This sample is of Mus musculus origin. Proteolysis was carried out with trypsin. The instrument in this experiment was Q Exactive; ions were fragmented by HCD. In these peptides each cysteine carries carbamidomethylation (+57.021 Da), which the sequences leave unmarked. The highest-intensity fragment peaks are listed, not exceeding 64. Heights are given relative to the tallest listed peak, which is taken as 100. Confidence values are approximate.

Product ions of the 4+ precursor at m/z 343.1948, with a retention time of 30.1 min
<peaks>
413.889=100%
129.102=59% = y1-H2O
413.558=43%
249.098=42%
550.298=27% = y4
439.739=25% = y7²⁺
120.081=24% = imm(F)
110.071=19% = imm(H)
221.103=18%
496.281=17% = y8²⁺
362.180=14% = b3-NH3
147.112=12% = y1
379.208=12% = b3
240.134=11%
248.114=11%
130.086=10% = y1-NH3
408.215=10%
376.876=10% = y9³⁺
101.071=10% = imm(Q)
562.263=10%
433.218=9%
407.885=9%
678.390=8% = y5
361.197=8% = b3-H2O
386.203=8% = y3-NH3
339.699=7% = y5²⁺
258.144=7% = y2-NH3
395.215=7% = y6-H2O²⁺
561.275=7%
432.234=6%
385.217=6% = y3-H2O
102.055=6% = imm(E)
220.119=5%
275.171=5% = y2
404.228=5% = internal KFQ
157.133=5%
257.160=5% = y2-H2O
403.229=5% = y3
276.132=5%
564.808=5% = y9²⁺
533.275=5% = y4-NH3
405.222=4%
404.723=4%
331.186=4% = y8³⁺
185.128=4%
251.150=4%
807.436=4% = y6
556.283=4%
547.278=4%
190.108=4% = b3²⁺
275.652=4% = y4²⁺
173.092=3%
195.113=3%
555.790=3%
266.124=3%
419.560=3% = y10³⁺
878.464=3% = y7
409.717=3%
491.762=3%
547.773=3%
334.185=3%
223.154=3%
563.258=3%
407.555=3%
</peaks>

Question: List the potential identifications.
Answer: {"LQHLAEKFQQK": "99%"}